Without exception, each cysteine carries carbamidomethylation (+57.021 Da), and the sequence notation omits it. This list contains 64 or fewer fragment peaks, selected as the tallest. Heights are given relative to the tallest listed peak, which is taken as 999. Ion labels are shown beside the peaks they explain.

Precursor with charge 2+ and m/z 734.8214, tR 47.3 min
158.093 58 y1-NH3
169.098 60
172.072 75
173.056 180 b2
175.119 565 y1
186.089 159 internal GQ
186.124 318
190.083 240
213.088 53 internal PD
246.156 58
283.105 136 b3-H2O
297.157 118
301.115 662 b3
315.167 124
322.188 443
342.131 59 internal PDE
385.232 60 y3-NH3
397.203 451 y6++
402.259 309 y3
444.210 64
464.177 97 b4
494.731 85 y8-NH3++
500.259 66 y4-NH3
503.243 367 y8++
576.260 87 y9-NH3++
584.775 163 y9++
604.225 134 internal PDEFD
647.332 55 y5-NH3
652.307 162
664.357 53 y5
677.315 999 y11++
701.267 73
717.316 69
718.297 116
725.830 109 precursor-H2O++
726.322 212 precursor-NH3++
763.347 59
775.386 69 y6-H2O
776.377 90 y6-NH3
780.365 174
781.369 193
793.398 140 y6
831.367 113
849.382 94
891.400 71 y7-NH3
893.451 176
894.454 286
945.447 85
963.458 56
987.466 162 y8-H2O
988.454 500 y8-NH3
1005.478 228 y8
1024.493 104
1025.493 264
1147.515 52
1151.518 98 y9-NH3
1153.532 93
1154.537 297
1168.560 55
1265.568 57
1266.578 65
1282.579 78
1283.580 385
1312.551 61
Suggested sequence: DGQYPDEFDARR (probable)
Mods: none
Matched intensity: 58%
Bond coverage: 8 of 11
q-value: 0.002
Species: Bombyx mori
Neutral mass: 1467.628 Da
Order not shown by the fragments: P5-D6, F8-D9, A10-R11
Further peaks fit a co-eluting peptide: GKEEMLQSQDFR/2 at m/z 734.35, with 186.124 (b2), 315.167 (b3), 322.188 (y2), 444.210 (b4), 652.307 (y5), 780.365 (y6), 893.451 (y7), 1024.493 (y8), 1153.532 (y9), 1282.579 (y10)

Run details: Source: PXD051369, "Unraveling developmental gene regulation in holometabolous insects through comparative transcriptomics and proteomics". Source organism: Bombyx mori. Conditions of this sample: material: whole animal; time: pupa, day 3 post-pupation; stage: pupa. enzyme=trypsin. Acquisition details: instrument Orbitrap Exploris 480, fragmentation HCD.